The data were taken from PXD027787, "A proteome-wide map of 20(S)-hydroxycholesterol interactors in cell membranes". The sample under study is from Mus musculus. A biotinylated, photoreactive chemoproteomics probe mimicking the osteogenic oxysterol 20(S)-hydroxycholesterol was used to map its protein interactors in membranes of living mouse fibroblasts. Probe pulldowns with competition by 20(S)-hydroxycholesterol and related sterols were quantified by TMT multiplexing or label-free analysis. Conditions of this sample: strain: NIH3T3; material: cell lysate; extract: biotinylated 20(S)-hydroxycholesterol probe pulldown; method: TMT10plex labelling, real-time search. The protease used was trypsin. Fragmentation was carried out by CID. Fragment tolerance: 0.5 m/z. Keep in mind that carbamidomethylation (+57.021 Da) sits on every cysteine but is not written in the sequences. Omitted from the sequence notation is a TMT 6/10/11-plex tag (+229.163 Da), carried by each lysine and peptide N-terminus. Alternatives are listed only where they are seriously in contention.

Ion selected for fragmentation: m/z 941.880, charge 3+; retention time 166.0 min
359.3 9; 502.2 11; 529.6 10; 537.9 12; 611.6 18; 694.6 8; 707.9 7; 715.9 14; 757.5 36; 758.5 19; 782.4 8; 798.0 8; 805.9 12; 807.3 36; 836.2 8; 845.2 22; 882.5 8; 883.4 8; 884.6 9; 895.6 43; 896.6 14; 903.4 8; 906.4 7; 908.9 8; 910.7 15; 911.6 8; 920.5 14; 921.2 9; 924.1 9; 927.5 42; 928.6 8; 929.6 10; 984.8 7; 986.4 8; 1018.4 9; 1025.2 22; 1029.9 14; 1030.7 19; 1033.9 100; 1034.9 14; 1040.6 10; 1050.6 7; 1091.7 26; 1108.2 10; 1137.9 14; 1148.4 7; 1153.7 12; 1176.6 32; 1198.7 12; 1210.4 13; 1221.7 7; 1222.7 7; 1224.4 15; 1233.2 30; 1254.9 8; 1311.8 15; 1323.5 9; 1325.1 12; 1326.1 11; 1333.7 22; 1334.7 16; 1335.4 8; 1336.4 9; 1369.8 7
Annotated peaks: 836.2 = y16++, 1033.9 = y20++, 1091.7 = y21++ +D, 1148.4 = y22++ +I, 1176.6 = y23++ +G, 757.5 = b5, 927.5 = b7 +GL, 1040.6 = b8 +I, 1153.7 = b9 +I, 1254.9 = b10 +T, 1325.1 = b24++, 1050.6 = y10-NH3, 359.3 = y3 or b1, 1224.4 = b22-H2O++ or y24-H2O++, 1233.2 = y24++ or b22++, 758.5 = b5 isotope, 928.6 = b7 isotope
Shortlist:
  ELGIDGLIITNTTVSRPVGLQ[Deamidated]GALR	50%
  ELGIDGLIITN[Deamidated]TTVSRPVGLQGALR	25%
Positional isomers that this scan does not fully resolve.